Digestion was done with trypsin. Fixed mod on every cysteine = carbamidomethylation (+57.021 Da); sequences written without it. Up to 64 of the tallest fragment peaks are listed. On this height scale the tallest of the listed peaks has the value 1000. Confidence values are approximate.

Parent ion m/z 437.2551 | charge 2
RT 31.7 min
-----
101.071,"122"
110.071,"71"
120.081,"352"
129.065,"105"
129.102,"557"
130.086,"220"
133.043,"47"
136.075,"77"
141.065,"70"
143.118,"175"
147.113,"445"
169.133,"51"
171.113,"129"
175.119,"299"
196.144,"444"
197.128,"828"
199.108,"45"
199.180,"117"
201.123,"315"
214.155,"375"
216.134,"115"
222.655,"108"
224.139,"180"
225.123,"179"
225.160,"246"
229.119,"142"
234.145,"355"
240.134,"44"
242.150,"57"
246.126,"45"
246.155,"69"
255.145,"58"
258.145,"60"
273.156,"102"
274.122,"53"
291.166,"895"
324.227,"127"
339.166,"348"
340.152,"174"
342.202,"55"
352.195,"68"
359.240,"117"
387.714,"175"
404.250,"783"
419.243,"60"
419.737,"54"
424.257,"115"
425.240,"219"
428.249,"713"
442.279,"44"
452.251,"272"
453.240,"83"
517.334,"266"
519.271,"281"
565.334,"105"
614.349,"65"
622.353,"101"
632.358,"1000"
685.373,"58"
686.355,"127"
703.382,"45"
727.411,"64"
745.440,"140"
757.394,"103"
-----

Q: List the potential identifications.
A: QLDILGSK
Confidence: near certain

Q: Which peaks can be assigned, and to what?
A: a1 (101.071) | y1-H2O (129.102) | y1-NH3 (130.086) | int LG-CO (143.118) | y1 (147.113) | int LG (171.113) | int LD-CO (201.123) | a2 (214.155) | y2-H2O (216.134) | b2-H2O (224.139) | b2-NH3 (225.123) | int LD (229.119) | y2 (234.145) | int LGS-H2O (240.134) | b2 (242.150) | int LGS (258.145) | y3-H2O (273.156) | y3 (291.166) | b3-H2O (339.166) | b3-NH3 (340.152) | int LDI (342.202) | y4 (404.250) | precursor-H2O^2 (428.249) | b4-H2O (452.251) | y5 (517.334) | b5-H2O (565.334) | y6-H2O (614.349) | b6-H2O (622.353) | y6 (632.358) | y7 (745.440)

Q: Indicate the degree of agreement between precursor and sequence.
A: Expected m/z 437.2556; deviation -1.2 ppm.

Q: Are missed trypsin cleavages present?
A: Zero missed sites.